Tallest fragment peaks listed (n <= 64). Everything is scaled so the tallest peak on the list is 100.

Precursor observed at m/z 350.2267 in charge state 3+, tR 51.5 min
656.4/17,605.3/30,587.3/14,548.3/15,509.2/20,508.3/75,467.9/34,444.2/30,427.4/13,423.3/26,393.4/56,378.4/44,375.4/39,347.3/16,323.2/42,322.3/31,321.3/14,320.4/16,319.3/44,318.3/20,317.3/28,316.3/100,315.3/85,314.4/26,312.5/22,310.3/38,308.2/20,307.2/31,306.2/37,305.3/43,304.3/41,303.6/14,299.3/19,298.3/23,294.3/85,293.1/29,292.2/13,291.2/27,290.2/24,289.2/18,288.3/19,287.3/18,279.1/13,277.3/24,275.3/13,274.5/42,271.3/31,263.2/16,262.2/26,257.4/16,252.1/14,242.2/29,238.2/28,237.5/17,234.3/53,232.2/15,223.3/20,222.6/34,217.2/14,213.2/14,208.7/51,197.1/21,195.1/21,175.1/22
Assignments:
217.2  b2-NH3+
222.6  b4++
234.3  b2+
271.3  b5++
294.3  y2+
319.3  a3+
347.3  b3+
378.4  b7++
393.4  y3+
444.2  b4+
508.3  y4+
509.2  y4+ isotope
605.3  y5+
656.4  b6+
Ranked matches:
#1 AR(+6)LPPDVLR(+6) - highly likely, 95%
Monoisotopic mass: 1047.6592 Da
Backbone bonds with an ion: 6 of 8
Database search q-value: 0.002
Source protein: DNA-dependent protein kinase catalytic subunit (PRKDC, P78527)
Precursor neutral mass: 1047.658 Da
Order not fixed by the main ion series: A1-R2, L8-R9

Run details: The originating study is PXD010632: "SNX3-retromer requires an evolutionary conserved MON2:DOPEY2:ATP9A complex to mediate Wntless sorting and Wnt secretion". Species sampled: Homo sapiens. Experimental condition: strain: RPE-1; material: cell lysate; extract: GFP nanotrap immunoprecipitation; silac channels: GFP (light), GFP-SNX3 (medium), GFP-SNX12 (heavy). The peptides come from proteins digested with trypsin. Fragmentation was carried out by CID, with LTQ Orbitrap Velos as the instrument. Fragment masses are of low resolution, good to about 0.5 m/z.